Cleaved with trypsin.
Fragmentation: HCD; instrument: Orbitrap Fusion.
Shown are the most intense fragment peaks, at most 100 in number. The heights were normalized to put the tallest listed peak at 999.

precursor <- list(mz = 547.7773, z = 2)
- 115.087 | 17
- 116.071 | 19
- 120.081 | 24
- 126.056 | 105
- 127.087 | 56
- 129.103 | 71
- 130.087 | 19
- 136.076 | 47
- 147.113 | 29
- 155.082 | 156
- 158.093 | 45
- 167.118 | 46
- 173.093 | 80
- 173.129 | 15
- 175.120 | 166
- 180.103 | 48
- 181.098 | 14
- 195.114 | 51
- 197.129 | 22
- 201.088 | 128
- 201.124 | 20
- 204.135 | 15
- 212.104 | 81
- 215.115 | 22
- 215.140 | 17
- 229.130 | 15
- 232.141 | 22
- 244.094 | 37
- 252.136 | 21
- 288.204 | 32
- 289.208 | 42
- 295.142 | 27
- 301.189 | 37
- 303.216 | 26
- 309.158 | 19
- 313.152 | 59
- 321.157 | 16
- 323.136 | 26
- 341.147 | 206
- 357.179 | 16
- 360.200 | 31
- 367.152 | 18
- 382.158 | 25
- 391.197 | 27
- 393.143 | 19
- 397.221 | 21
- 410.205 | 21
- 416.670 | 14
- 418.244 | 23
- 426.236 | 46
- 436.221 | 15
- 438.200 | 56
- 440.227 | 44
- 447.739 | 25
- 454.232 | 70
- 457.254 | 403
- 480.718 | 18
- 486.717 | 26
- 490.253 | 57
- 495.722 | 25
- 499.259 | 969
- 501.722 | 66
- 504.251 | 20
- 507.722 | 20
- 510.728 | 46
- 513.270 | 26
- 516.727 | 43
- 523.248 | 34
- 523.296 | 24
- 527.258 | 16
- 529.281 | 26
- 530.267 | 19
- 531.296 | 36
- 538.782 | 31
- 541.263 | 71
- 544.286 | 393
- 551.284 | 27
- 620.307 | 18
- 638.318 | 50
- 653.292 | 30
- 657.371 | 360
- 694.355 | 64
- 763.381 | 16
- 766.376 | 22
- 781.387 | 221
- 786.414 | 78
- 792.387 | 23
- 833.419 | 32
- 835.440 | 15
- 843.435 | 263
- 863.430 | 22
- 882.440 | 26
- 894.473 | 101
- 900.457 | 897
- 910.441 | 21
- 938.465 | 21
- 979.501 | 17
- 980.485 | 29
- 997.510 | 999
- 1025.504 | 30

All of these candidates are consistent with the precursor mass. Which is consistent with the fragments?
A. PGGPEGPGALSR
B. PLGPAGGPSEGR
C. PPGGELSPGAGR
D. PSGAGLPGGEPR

Answer: C

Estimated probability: 90%
Peak assignments: 997.510 (y11); 499.259 (y11++); 900.457 (y10); 457.254 (y5); 544.286 (y6); 657.371 (y7); 843.435 (y9); 341.147 (int PGGE); 175.120 (y1); 155.082 (int PG); 212.104 (int PGG); 786.414 (y8); 541.263 (int PGGELS); 454.232 (int PGGEL); 313.152 (int SPGA); 490.253 (y11-H2O++); 127.087 (int PG-CO); 438.200 (b5); 195.114 (b2); 638.318 (b7); 167.118 (a2); 158.093 (y1-NH3); 440.227 (y5-NH3); 244.094 (int GGE); 538.782 (p-H2O++); 360.200 (y4); 980.485 (y11-NH3); 551.284 (b6); 882.440 (y10-H2O); 792.387 (b9); 232.141 (y2); 215.115 (y2-NH3); 863.430 (b10); 252.136 (b3); 410.205 (a5); 201.124 (int LS); 309.158 (b4); 620.307 (b7-H2O); 979.501 (y11-H2O); 527.258 (y6-NH3); 357.179 (int GGEL); 835.440 (a10); 173.129 (int LS-CO)